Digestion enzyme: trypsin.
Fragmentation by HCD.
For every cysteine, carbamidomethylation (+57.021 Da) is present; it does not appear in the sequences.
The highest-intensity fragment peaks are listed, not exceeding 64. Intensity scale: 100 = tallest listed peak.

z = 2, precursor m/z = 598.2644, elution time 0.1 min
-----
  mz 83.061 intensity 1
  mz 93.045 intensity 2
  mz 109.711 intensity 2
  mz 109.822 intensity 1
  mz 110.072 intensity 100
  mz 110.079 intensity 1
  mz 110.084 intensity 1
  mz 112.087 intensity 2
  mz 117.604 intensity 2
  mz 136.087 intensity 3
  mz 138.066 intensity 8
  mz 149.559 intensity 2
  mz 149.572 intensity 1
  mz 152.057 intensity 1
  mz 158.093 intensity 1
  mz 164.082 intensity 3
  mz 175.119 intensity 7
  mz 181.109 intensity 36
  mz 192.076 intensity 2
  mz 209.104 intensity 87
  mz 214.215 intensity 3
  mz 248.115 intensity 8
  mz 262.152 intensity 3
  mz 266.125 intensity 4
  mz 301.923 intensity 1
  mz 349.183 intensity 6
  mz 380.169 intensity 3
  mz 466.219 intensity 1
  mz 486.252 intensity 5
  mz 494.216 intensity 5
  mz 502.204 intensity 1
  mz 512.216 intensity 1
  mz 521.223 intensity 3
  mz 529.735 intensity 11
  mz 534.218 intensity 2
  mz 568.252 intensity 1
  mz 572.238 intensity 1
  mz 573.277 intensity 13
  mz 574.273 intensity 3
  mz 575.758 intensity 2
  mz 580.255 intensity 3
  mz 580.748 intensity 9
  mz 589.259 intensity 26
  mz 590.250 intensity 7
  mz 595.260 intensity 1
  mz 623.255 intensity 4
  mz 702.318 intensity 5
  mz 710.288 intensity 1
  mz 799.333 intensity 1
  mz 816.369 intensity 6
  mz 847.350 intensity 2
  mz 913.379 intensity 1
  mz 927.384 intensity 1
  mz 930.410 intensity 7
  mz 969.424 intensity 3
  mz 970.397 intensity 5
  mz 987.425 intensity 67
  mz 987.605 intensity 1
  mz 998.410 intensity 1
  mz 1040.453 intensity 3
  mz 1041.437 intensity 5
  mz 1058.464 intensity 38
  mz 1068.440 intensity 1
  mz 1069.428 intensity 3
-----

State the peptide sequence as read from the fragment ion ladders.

From precursor m/z 598.2644 and charge 2+, the neutral mass comes to 1194.514 Da.

The y-ion series, read from the C-terminus, with a start of 19.018 (water plus a proton):
y1 175.119: +156.101 = R
y2 262.152: +87.033 = S
y3 349.183: +87.031 = S
y5 573.277: +224.094 = a gap that may be H + S (this step gives no order)
y6 702.318: +129.041 = E
y7 816.369: +114.051 = N
y8 930.410: +114.041 = N
y9 987.425: +57.015 = G
y10 1058.464: +71.039 = A
Subtracting the last y ion from MH+: 137.06 = H

Series: b; read from: N-terminus; start: a proton (1.007):
b2 209.104: +208.097 = a gap that may be A + H (this step gives no order)
b3 266.125: +57.021 = G
b4 380.169: +114.044 = N
b5 494.216: +114.047 = N
b6 623.255: +129.039 = E
b7 710.288: +87.033 = S
b8 847.350: +137.062 = H
Interval from the last b ion to the full peptide (MH+ less H2O): 330.16 = unidentified residues

Spectrum assigned to HAGNNESHSSR (calc. 1194.513 Da).

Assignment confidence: high, 99%
Peak identities:
| m/z | ion |
|---|---|
| 110.072 | imm. H |
| 112.087 | imm. R-NH3 |
| 158.093 | y1-NH3 |
| 175.119 | y1 |
| 181.109 | a2 |
| 209.104 | b2 |
| 248.115 | b3-H2O |
| 262.152 | y2 |
| 266.125 | b3 |
| 349.183 | y3 |
| 380.169 | b4 |
| 466.219 | a5 |
| 494.216 | b5 |
| 502.204 | b10-H2O(2+) |
| 521.223 | y10-NH3(2+) |
| 529.735 | y10(2+) |
| 573.277 | y5 |
| 589.259 | prec-H2O(2+) |
| 595.260 | a6 |
| 623.255 | b6 |
| 702.318 | y6 |
| 710.288 | b7 |
| 799.333 | y7-NH3 |
| 816.369 | y7 |
| 847.350 | b8 |
| 913.379 | y8-NH3 |
| 930.410 | y8 |
| 969.424 | y9-H2O |
| 970.397 | y9-NH3 |
| 987.425 | y9 |
| 1040.453 | y10-H2O |
| 1041.437 | y10-NH3 |
| 1058.464 | y10 |